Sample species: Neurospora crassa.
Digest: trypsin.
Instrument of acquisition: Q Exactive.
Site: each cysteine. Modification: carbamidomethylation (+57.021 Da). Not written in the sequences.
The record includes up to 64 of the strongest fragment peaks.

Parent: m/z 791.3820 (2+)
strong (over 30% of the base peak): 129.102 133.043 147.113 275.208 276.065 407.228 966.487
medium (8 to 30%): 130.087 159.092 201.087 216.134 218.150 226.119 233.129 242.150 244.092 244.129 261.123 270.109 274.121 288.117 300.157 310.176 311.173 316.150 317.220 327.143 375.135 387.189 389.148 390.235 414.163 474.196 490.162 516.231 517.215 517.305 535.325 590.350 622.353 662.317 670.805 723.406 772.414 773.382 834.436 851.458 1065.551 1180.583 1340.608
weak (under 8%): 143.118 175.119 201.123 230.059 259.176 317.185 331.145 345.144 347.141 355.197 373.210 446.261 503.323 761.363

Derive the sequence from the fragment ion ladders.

A precursor at m/z 791.3820 with charge 2+ means a neutral mass of 1580.749 Da.

Stepping through the y ions from the C-terminus, beginning from water plus a proton (19.018):
y1 147.113: +128.095 = K
y2 310.176: +163.063 = Y
y3 407.228: +97.052 = P
y4 535.325: +128.097 = K
y5 622.353: +87.028 = S
y6 723.406: +101.053 = T
y7 851.458: +128.052 = Q
y8 966.487: +115.029 = D
y9 1065.551: +99.064 = V
y10 1180.583: +115.032 = D
y11 1340.608: +160.025 = C(+57.02)
From the last y ion to the whole peptide (MH+): 241.15 = a gap that could be L/I + Q

The b ions, taken from the N-terminus, build up from a proton (1.007):
b ion 242.150: +241.143 = a gap that could be L/I + Q
b ion 517.215: +275.065 = a gap that could be C(+57.02) + D

Putting the steps together: [gap 241.143]CDVDQTSKPYK. This is not a full sequence.

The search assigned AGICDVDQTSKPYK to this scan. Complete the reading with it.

Gap 241.143 -> AGI (241.143)
Whole peptide: calculated 1580.750 Da, measured 1580.749.

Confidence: secure
Fragment annotation: 129.10 y1-H2O, 130.09 y1-NH3, 133.04 imm. C(cam), 147.11 y1, 242.15 b3, 310.18 y2, 331.15 int(GIC), 375.14 int(CDV), 389.15 int(ICD), 407.23 y3, 490.16 int(CDVD), 517.22 b5, 535.33 y4, 622.35 y5, 670.81 y11^2+, 723.41 y6, 834.44 y7-NH3, 851.46 y7, 966.49 y8, 1065.55 y9, 1180.58 y10, 1340.61 y11